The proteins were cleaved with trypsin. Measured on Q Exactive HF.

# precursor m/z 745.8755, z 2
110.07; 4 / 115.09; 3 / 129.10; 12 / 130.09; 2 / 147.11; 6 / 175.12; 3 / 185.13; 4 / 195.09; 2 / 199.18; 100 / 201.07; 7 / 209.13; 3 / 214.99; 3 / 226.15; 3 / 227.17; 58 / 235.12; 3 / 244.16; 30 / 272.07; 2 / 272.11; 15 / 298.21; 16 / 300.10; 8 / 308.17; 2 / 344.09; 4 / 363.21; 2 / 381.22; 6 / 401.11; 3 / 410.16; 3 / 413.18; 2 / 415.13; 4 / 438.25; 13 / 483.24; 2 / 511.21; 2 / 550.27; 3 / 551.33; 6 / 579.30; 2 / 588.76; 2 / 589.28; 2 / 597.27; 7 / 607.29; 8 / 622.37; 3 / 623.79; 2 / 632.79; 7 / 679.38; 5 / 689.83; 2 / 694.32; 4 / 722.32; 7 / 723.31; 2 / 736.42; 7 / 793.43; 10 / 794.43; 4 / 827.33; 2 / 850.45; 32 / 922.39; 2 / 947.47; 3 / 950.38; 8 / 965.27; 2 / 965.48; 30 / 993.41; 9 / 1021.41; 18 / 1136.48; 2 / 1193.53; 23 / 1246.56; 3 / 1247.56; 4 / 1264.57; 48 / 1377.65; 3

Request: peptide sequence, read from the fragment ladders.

Neutral precursor mass: 1489.736 Da, from m/z 745.8755 at charge 2+.

With water plus a proton (19.018) as the starting point, the y ladder from the C-terminus reads:
y1 147.11: +128.09 = K
y2 244.16: +97.05 = P
y3 381.22: +137.06 = H
y4 438.25: +57.03 = G
y5 551.33: +113.08 = L/I
y6 622.37: +71.04 = A
y7 679.38: +57.01 = G
y ion 793.43: +114.05 = possibly N, or G + G
y ion 850.45: +57.02 = G
y ion 965.48: +115.03 = D
y ion 1193.53: +228.05 = C(+125.05)
y ion 1264.57: +71.04 = A
y ion 1377.65: +113.08 = L/I
MH+ - last y ion: 113.09 = L/I

b ladder, read from the N-terminal end, beginning with a proton (1.007):
b2 227.17: +226.16 = possibly L/I + L/I
b3 298.21: +71.04 = A

Reading, N- to C-terminus: LLAC[+125.0477]DG(114.05 Da)GALGHPK (unresolved stretches are given as masses). L stands for leucine or isoleucine, which have the same mass.

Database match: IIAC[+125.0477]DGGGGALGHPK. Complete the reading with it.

114.05 = GG (calculated 114.043)
The peptide's calculated mass is 1489.735 Da.

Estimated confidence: 99%
Peak annotations: 147.11 y1, 244.16 y2, 381.22 y3, 438.25 y4, 551.33 y5, 622.37 y6, 679.38 y7, 793.43 y9, 850.45 y10, 965.48 y11, 483.24 y11^2+, 1193.53 y12, 597.27 y12^2+, 1264.57 y13, 632.79 y13^2+, 1377.65 y14, 227.17 b2, 298.21 b3, 129.10 y1-H2O, 130.09 y1-NH3, 226.15 y2-H2O, 363.21 y3-H2O, 947.47 y11-H2O, 588.76 y12-NH3^2+, 1246.56 y13-H2O, 623.79 y13-H2O^2+, 199.18 a2, 185.13 int(IA), 195.09 int(GH), 235.12 int(HP), 272.11 int(AC[+125.0477]-CO), 300.10 int(AC[+125.0477]), 308.17 int(LGH), 344.09 int(C[+125.0477]D), 401.11 int(C[+125.0477]DG), 413.18 int(IAC[+125.0477]), 415.13 int(AC[+125.0477]D), 110.07 immonium H, 1247.56 y13-H2O 13C